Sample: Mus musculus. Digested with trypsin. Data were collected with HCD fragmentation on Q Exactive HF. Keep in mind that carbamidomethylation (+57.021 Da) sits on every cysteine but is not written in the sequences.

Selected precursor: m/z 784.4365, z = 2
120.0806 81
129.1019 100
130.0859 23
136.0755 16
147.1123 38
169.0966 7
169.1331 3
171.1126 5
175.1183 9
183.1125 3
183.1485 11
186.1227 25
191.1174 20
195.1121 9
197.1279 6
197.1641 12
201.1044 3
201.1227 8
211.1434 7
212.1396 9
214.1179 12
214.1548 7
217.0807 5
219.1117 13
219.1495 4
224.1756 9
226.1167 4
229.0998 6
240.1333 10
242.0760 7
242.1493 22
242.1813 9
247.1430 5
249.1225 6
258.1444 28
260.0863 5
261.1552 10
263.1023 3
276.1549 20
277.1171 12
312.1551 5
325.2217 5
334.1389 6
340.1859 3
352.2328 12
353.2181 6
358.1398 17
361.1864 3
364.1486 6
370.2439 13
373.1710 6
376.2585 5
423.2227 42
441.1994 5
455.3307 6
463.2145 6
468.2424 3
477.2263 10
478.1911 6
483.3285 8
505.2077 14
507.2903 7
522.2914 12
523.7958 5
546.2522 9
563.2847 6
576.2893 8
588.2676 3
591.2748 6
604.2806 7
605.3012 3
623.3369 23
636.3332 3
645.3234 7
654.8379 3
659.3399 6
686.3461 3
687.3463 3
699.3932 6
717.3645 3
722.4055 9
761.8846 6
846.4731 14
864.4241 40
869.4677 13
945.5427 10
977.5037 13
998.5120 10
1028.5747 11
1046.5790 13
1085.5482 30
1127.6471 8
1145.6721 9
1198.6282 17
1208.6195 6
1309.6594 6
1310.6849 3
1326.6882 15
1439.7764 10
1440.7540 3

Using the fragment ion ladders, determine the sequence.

Precursor at m/z 784.4365 and 2+, hence neutral mass 1566.858 Da.

For the y series, read from the C-terminus and start from water plus a proton (19.018):
y1 147.1123: +128.0945 = K
y2 276.1549: +129.0426 = E
y3 423.2227: +147.0678 = F
y4 522.2914: +99.0687 = V
y5 623.3369: +101.0455 = T
y6 722.4055: +99.0686 = V
y7 869.4677: +147.0622 = F
y8 998.5120: +129.0443 = E
y9 1085.5482: +87.0362 = S
y10 1198.6282: +113.0800 = L/I
y11 1326.6882: +128.0600 = Q
y12 1439.7764: +113.0882 = L/I
From the final y ion to the full peptide (MH+): 128.09 = K

b ions, from the N-terminus, starting at a proton (1.007):
b(n) 370.2439: +369.2366 = a stretch that the mass alone does not identify
b(n) 483.3285: +113.0846 = L/I
b(n) 699.3932: +216.0647 = a gap that may be D + T, or E + S (this step gives no order)
b(n) 846.4731: +147.0799 = F
b(n) 945.5427: +99.0696 = V
b(n) 1046.5790: +101.0363 = T

matched_peptide = KLQLSEFVTVFEK; calculated_mass = 1566.866 Da. The steps do not tell L from I, so the letters chosen there are not shown by the ladders.

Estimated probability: 99%
Ion assignments: 120.0806 = imm F, 129.1019 = y1-18, 130.0859 = y1-17, 147.1123 = y1, 183.1125 = int LS-18, 201.1227 = int LS, 214.1548 = int LQ-28, 217.0807 = int SE, 219.1495 = int FV-28, 224.1756 = b2-18, 242.1493 = int LQ, 247.1430 = int FV, 249.1225 = int EF-28, 258.1444 = y2-18, 276.1549 = y2, 277.1171 = int EF, 352.2328 = b3-18, 353.2181 = b3-17, 364.1486 = int SEF, 370.2439 = b3, 423.2227 = y3, 455.3307 = a4, 463.2145 = int SEFV, 483.3285 = b4, 522.2914 = y4, 523.7958 = b9^2, 623.3369 = y5, 654.8379 = y11-18^2, 699.3932 = b6, 722.4055 = y6, 846.4731 = b7, 869.4677 = y7, 945.5427 = b8, 998.5120 = y8, 1028.5747 = b9-18, 1046.5790 = b9, 1085.5482 = y9, 1127.6471 = b10-18, 1198.6282 = y10, 1309.6594 = y11-17, 1326.6882 = y11, 1439.7764 = y12